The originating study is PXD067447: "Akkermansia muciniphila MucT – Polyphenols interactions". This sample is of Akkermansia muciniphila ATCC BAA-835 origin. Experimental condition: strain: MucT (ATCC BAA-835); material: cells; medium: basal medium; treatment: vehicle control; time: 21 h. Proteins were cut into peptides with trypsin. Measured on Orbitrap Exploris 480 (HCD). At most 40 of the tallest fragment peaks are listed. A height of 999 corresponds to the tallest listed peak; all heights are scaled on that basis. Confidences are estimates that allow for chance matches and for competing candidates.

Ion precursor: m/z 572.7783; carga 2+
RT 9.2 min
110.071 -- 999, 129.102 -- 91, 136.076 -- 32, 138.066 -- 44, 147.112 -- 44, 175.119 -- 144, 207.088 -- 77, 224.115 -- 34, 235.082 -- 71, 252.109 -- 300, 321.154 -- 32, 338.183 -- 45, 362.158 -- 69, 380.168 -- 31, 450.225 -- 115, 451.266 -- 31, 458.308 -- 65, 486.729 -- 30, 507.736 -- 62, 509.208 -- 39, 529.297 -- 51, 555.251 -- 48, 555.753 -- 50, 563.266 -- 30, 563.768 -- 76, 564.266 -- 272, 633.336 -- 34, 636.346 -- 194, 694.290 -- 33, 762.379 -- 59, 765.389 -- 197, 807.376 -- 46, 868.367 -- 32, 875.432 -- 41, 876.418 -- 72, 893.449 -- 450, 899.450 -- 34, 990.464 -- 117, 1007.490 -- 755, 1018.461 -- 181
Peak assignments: 175.12 y1, 338.18 y2, 451.27 y3, 636.35 y5, 765.39 y6, 893.45 y7, 1007.49 y8, 252.11 b2, 380.17 b3, 509.21 b4, 694.29 b6, 807.38 b7, 321.15 y2-NH3, 875.43 y7-H2O, 876.42 y7-NH3, 990.46 y8-NH3, 235.08 b2-NH3, 362.16 b3-H2O, 224.12 a2, 563.77 parent-H2O++, 564.27 parent-NH3++, 110.07 Imm-H, 136.08 Imm-Y
Leading candidate: HNQEGQLYR
Certainty: 99%
Alternatives: none found
Chemical formula: C48H73N17O16 | Backbone bonds with an ion: 7 of 8 | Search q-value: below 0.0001 | Protein match: Hyalurononglucosaminidase (Amuc_0052, B2ULA9) | Residues: 545-553 | Organism: Akkermansia muciniphila | Neutral mass: 1143.542 Da | Order not fixed by the main ion series: G5-Q6